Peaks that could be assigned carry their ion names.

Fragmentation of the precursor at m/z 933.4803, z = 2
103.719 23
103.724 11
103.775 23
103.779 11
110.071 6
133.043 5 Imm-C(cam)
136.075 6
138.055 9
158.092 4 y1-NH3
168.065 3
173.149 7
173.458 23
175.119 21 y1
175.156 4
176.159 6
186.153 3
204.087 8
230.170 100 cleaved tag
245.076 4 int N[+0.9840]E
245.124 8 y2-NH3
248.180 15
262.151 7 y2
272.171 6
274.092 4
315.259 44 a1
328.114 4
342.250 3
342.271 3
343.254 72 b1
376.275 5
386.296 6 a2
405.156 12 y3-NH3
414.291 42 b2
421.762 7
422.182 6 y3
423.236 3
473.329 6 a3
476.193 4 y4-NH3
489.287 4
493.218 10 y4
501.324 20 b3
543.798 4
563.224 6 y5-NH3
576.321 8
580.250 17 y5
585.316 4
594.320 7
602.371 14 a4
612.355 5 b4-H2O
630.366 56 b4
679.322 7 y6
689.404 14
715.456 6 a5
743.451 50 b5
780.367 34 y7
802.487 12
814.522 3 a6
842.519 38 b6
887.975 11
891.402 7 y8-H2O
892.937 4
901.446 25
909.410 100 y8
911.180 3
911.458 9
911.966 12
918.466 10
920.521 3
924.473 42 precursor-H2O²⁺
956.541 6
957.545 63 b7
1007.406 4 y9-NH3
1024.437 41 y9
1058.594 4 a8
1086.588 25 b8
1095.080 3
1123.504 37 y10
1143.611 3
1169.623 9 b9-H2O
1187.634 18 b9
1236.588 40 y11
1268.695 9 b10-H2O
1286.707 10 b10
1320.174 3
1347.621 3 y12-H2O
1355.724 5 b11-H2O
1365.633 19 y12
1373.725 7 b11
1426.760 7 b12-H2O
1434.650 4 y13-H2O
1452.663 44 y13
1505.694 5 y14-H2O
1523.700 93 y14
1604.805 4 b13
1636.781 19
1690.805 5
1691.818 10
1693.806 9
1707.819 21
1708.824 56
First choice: [+229.1629]-IASELVN[+0.9840]ETVSAC[+57.0215]SR
Conf.: 99%
Modified residues: a TMT 6/10/11-plex tag on the N-terminus, deamidation on N7 and carbamidomethylation on C13 | Elemental formula: C74[13C]4H133N20[15N]O29S | Calculated mass: 1864.9403 Da | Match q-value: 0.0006 | Protein: A-kinase anchor protein 3 (AKAP3, O75969) | Position in protein: 174-188 | Organism: Homo sapiens

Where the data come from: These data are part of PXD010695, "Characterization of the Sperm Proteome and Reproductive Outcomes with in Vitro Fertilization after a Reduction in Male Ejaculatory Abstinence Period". This one is from Homo sapiens. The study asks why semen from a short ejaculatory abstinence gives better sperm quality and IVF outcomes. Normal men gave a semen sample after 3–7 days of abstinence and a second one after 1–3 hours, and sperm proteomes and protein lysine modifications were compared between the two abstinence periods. Recorded for this sample: material: sperm from semen; clinical group: normal. Digestion: trypsin. Spectra from Orbitrap Fusion, fragmentation method HCD.